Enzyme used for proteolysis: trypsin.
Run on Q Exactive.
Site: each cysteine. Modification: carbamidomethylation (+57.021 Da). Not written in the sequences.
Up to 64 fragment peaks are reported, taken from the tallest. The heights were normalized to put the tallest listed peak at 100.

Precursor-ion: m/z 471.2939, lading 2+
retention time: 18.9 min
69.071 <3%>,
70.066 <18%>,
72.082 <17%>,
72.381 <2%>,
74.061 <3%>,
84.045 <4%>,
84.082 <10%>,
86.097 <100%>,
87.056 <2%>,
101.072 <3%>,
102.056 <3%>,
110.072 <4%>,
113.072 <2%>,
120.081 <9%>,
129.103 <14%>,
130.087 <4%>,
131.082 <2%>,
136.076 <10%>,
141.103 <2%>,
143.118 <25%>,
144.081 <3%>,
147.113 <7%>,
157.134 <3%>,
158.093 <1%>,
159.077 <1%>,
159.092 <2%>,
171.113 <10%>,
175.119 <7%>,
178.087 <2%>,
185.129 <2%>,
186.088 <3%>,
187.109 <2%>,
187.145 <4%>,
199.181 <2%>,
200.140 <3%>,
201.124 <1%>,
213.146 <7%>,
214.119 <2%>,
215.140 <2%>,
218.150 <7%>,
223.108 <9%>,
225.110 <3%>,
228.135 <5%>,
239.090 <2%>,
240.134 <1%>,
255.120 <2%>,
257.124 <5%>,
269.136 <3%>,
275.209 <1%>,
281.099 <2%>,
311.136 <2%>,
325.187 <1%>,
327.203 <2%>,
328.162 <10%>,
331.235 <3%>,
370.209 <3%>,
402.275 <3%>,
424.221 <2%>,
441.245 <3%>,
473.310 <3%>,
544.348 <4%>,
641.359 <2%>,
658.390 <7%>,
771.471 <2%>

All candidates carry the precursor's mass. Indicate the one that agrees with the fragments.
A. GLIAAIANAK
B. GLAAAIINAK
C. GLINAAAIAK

C (GLINAAAIAK). Series b and y, matched ions: 5 for A, 4 for B and 9 for C.

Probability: 99%
Fragment annotation: {"y1+": 147.11, "y2+": 218.15, "y3+": 331.24, "y4+": 402.28, "y5+": 473.31, "y6+": 544.35, "y7+": 658.39, "y8+": 771.47, "b2+": 171.11, "y1-H2O+": 129.10, "y1-NH3+": 130.09, "y2-H2O+": 200.14, "y2-NH3+": 201.12, "y7-NH3+": 641.36, "a2+": 143.12, "int. AI-CO": 157.13, "int. NA-CO": 158.09, "int. AI": 185.13, "int. NA": 186.09, "int. AAA": 214.12, "int. IN": 228.14, "int. NAA": 257.12, "int. AAAI": 327.20, "int. NAAA": 328.16, "int. INAA": 370.21, "imm K-NH3": 84.08, "imm L/I": 86.10, "imm N": 87.06}